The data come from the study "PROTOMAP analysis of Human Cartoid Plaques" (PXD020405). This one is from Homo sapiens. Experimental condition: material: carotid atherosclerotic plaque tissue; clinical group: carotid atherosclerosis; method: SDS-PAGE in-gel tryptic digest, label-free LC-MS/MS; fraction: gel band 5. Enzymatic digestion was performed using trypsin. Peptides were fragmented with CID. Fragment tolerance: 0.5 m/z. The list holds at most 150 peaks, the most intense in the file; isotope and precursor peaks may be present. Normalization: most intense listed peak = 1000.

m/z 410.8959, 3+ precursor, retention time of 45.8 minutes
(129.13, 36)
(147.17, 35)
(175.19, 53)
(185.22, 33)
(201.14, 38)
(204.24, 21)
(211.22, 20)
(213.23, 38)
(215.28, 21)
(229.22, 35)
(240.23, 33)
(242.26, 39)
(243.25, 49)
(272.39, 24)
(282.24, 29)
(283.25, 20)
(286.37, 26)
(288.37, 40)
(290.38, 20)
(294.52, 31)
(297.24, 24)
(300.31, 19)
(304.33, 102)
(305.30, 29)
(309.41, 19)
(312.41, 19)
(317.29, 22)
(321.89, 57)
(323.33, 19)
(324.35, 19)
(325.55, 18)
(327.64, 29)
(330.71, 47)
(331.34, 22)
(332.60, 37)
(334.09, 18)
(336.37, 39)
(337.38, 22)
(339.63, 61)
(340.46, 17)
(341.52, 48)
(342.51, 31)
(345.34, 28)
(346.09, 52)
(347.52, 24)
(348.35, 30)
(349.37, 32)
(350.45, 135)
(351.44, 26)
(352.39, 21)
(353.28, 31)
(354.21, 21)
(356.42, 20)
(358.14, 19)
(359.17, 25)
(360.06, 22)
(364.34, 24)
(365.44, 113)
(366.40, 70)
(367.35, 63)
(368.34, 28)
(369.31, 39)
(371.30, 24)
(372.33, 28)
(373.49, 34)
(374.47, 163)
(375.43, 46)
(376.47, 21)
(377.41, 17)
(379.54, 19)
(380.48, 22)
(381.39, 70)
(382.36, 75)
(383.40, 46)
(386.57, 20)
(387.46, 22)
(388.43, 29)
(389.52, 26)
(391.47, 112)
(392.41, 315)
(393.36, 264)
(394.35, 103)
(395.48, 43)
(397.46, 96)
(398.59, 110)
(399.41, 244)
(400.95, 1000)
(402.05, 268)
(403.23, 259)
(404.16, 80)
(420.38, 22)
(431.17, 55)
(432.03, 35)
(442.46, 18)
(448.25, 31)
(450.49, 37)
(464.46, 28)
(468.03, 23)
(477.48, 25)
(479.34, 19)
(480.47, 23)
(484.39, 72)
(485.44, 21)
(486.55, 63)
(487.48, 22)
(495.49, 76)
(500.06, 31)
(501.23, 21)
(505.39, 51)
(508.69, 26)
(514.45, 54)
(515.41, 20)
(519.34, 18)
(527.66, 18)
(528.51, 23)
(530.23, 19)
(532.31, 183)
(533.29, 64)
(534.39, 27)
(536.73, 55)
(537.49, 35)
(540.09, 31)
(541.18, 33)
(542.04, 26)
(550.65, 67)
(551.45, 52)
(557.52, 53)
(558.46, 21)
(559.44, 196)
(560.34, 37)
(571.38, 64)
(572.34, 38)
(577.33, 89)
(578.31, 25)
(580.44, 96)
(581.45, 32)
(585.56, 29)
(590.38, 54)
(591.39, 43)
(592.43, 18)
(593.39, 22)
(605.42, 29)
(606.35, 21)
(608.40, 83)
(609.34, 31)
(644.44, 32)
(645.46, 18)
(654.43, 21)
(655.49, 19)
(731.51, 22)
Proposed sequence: IKELSQEVER
Chance of being right: 99%
PTMs: none
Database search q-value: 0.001
Source protein: Filamin A-interacting protein 1-like (FILIP1L, Q4L180)
Location: 625-634
Observed mass: 1229.666 Da
Assignments: y9++ at 559.44, y4 at 532.31, y6++ at 374.47, b6++ at 350.45, y6-H2O++ at 365.44, y2 at 304.33, b4 at 484.39, b5 at 571.38, y4 iso1 at 533.29, y1 at 175.19, b2 at 242.26, b3 at 371.30, b4 iso1 at 485.44